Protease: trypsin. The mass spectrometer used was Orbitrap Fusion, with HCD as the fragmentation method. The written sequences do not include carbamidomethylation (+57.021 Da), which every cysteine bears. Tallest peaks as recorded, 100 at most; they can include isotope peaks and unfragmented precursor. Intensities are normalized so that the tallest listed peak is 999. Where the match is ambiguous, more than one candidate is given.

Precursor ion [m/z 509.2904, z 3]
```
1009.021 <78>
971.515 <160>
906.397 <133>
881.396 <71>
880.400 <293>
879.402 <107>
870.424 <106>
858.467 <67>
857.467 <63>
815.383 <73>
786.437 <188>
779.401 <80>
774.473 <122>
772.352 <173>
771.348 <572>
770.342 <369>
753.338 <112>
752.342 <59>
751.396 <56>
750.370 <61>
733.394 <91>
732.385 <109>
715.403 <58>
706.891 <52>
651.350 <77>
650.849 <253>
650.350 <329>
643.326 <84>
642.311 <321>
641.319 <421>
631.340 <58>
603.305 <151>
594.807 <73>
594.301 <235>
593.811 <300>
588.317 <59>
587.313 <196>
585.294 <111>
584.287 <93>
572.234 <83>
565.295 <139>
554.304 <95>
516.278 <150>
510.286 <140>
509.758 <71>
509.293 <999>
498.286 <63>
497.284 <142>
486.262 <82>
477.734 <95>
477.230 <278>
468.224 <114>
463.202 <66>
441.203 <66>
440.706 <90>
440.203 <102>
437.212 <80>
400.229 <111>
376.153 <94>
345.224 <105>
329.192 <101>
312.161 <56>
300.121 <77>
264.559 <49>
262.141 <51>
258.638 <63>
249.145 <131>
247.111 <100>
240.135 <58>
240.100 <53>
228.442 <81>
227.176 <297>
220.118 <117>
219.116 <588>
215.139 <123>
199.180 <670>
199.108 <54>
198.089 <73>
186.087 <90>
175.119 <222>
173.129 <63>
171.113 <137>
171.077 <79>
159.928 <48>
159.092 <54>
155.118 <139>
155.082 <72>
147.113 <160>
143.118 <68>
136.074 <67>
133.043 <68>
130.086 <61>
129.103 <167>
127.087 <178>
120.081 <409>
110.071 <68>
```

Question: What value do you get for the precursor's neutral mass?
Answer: By the relation M = (m/z − 1.00728) × 3, M is 1524.849 Da.

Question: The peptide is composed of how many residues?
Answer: The peptide is 15 residues long.

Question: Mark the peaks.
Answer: 147.113 (y1); 262.141 (y2); 715.403 (y6); 786.437 (y7); 857.467 (y8); 971.515 (y9); 486.262 (y9^2); 565.295 (y11^2); 593.811 (y12^2); 650.350 (y13^2); 706.891 (y14^2); 227.176 (b2); 129.103 (y1-H2O); 130.086 (y1-NH3); 585.294 (y12-NH3^2); 199.180 (a2); 509.293 (p^3); 650.849 (y13^2 M+1); 651.350 (y13^2 M+2); 858.467 (y8 M+1)

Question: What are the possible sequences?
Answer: LLIGSANAAKPDLDK (prob. 99%)

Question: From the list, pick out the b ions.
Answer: b2.